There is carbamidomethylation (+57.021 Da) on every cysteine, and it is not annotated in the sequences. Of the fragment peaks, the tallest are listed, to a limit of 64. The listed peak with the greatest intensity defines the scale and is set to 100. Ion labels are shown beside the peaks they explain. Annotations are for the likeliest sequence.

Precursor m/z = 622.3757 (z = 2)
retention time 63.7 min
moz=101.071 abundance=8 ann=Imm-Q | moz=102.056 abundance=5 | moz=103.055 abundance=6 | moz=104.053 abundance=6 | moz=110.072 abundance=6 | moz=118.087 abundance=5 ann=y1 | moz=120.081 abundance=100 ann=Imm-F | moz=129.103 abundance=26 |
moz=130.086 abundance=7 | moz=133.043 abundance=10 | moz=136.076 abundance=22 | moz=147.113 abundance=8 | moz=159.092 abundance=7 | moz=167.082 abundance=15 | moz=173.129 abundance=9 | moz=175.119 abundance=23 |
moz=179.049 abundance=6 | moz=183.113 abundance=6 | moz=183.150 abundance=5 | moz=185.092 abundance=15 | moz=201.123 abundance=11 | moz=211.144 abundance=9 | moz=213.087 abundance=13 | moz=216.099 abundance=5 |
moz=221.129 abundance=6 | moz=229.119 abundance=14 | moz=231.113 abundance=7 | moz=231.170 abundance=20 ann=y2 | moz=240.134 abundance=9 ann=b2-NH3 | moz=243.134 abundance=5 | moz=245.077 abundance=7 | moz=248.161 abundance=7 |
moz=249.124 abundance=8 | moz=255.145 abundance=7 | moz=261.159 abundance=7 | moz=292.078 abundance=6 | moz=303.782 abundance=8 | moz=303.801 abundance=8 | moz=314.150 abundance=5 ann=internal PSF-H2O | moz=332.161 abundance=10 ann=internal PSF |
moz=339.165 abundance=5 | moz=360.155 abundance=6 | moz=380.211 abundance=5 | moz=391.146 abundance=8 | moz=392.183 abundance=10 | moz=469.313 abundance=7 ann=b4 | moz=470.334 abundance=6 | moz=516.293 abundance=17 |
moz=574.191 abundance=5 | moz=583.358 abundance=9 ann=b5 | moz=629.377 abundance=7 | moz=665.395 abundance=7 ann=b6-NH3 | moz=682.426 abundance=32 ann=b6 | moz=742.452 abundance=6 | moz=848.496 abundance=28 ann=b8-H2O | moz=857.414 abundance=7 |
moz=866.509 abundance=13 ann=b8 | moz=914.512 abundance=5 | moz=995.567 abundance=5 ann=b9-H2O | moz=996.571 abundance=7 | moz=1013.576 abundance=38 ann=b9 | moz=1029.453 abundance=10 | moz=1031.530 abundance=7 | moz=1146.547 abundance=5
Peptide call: KQLVNVPSFIV
Estimated confidence: 0.99
Alternatives: none close
Molecular formula: C59H98N14O15
Precursor mass error: +2.6 ppm
Matched intensity: 41%
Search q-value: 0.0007
Protein match: Small ribosomal subunit protein uS4 (LOC116298880, A0A6P8I5V0)
Location: 136-146
Precursor neutral mass: 1242.737 Da
Peptide ends: one end was not made by the enzyme

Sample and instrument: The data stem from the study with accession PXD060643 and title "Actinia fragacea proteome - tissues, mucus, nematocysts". The biological source of the sample is Actinia fragacea. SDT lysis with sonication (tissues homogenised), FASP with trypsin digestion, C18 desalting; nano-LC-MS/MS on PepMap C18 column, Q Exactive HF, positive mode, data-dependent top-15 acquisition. Conditions of this sample: extract: SDT buffer protein extract, trypsin digest. Proteins were proteolysed with trypsin. Fragmentation was carried out by HCD, with Q Exactive HF as the instrument.